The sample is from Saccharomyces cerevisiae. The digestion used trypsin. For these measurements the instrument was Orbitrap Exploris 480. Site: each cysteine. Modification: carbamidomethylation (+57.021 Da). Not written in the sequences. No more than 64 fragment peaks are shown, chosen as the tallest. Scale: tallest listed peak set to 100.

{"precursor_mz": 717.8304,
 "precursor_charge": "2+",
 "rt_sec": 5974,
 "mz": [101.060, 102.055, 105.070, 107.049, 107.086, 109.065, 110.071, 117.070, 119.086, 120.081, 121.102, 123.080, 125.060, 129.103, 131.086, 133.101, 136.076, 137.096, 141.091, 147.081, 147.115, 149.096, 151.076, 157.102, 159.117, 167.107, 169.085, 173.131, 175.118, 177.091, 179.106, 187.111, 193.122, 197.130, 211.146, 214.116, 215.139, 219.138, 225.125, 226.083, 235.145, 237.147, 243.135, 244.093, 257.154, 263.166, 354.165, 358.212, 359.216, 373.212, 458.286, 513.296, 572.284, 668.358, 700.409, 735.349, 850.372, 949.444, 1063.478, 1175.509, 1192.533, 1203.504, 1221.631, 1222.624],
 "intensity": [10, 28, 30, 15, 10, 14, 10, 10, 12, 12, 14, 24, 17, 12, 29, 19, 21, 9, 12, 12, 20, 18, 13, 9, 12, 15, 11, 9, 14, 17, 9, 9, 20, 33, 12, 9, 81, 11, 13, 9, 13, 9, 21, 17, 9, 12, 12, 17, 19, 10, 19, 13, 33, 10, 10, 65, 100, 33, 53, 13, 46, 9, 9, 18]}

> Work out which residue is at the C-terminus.
The residue is arginine (R).

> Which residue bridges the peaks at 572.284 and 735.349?
Observed difference: 163.065. Matching residue: tyrosine (Y). Residue mass: 163.063.

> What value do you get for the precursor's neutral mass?
In daltons, 1433.646, from (m/z − 1.00728) × 2.

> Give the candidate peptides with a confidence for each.
ELENVDYSFYR
Reliability: confident

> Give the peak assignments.
a1: 102.055
F immonium: 120.081
Y immonium: 136.076
y1: 175.118
a2: 215.139
b2-H2O: 225.125
int EN-H2O: 226.083
b2: 243.135
int EN: 244.093
b3-H2O: 354.165
y4: 572.284
y5: 735.349
y6: 850.372
y7: 949.444
y8: 1063.478
y9-NH3: 1175.509
y9: 1192.533

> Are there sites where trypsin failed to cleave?
No missed cleavages.

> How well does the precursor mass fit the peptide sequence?
Compared with the calculated m/z (717.8304), the error amounts to 0.0 ppm.

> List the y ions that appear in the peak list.
y1, y4, y5, y6, y7, y8 and y9.